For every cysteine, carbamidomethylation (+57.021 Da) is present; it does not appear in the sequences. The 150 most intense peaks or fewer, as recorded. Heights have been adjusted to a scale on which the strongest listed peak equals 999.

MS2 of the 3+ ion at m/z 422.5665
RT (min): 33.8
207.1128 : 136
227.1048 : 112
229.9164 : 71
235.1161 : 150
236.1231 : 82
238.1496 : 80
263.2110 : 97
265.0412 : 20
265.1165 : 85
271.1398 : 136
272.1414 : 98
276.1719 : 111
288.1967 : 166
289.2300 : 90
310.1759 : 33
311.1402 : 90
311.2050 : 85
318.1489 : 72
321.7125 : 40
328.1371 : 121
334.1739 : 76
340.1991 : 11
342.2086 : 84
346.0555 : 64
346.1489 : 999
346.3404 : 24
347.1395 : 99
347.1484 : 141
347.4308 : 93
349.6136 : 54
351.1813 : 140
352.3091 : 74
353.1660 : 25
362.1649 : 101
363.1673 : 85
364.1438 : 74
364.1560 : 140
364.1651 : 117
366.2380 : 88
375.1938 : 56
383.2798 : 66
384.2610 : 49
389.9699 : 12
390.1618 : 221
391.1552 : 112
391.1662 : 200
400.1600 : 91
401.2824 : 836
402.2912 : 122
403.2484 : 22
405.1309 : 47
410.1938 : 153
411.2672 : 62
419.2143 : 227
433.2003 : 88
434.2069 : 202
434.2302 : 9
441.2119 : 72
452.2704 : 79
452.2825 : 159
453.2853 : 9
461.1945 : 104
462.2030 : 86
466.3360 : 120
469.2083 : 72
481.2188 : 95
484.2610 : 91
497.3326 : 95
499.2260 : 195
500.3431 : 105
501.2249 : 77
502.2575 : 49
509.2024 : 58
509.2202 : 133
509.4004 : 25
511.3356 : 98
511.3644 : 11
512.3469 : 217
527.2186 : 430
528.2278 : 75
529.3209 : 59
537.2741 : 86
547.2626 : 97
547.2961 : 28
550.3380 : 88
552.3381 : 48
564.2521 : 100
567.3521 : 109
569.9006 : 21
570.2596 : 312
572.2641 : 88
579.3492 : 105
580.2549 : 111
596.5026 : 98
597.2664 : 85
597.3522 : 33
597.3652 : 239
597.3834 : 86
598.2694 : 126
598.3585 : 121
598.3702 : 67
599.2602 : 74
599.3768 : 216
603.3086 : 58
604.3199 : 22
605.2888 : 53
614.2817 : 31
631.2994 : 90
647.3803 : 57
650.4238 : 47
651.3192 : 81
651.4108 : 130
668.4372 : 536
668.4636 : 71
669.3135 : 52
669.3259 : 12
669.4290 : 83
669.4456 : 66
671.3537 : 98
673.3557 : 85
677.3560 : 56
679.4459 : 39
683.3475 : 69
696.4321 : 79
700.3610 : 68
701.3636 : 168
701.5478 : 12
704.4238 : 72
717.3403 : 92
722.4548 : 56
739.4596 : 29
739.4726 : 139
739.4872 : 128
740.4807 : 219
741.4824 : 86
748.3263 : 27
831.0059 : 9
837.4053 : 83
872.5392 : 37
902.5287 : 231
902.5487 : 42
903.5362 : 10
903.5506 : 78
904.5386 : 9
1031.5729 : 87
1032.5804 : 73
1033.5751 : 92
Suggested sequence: HPEYAVS[Dehydrated]VLLR, 0.85
Modifications: dehydration on S7; Elemental formula: C59H92N16O15; Calculated monoisotopic mass: 1264.6928 Da; Precursor mass error: -11.9 ppm; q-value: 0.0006
Marked peaks:
b(3)-H2O: 346.1489
y(3): 401.2824
y(6): 668.4372
b(4): 527.2186
y(8): 902.5287
PEY internal: 390.1618
a(4): 499.2260
y(2): 288.1967
b(2): 235.1161
y(6)-NH3: 651.4108
y(7): 739.4872
b(3): 364.1651
b(5)-H2O: 580.2549
y(4): 500.3431
PEYA internal: 461.1945
y(9) 2nd isotope: 1033.5751
b(8)++: 433.2003
y(9): 1031.5729
YAV internal: 334.1739
EYA internal: 364.1438
y(9) isotope: 1032.5804
b(4)-H2O: 509.2024
y(7)-NH3: 722.4548
y(3)-NH3: 384.2610
y(5)-NH3: 552.3381
y(6)-H2O: 650.4238
b(7)-H2O: 748.3263
y(8) isotope: 903.5362
y(8) 2nd isotope: 904.5386

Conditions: Sample conditions: organism: Macaca fascicularis; material: sperm. The proteins had been digested by trypsin. The instrument used was timsTOF Pro.